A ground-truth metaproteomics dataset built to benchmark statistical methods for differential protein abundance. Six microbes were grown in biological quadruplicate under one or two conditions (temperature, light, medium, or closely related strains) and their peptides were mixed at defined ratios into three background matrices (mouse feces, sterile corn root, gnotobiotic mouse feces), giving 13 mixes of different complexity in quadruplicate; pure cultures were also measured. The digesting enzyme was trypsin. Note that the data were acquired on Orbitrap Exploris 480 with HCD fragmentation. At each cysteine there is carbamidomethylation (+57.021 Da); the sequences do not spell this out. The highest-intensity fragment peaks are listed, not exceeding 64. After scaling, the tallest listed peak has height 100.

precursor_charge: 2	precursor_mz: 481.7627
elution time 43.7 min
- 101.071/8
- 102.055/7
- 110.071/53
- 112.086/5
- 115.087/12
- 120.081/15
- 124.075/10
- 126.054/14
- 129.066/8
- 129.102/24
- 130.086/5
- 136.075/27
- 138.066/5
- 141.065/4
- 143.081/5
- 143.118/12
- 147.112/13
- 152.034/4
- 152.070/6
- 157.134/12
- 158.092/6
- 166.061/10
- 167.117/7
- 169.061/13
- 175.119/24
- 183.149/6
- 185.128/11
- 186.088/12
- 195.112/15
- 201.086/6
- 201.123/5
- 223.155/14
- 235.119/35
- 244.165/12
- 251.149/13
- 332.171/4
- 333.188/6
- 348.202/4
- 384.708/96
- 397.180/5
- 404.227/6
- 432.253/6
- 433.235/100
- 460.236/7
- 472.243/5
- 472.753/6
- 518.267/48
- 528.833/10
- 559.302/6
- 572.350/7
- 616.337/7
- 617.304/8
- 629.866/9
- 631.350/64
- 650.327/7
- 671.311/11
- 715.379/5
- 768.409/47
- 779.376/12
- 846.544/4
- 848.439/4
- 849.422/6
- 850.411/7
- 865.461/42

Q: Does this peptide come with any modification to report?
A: The answer is no.

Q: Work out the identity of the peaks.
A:
- internal AG-CO, 101.071
- H immonium, 110.071
- R-NH3 immonium, 112.086
- internal AG, 129.066
- y1-NH3, 158.092
- a2, 167.117
- y1, 175.119
- internal NA, 186.088
- b2, 195.112
- internal HI-CO, 223.155
- internal PH, 235.119
- internal HI, 251.149
- b3, 332.171
- y3, 333.188
- internal PHI, 348.202
- y7++, 384.708
- y4, 404.227
- y8++, 433.235
- parent-H2O++, 472.753
- y5, 518.267
- b5, 559.302
- y6, 631.350
- y7, 768.409
- y8-NH3, 848.439
- y8, 865.461

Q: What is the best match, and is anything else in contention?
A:
1. PPHINAGTR, 0.99

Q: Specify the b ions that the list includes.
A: b2, b3 and b5.

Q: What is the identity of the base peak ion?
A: For m/z 433.235, the assignment is y8++: the last 8 residues (PHINAGTR), charge 2+.

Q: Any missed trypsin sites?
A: Missed sites: 0.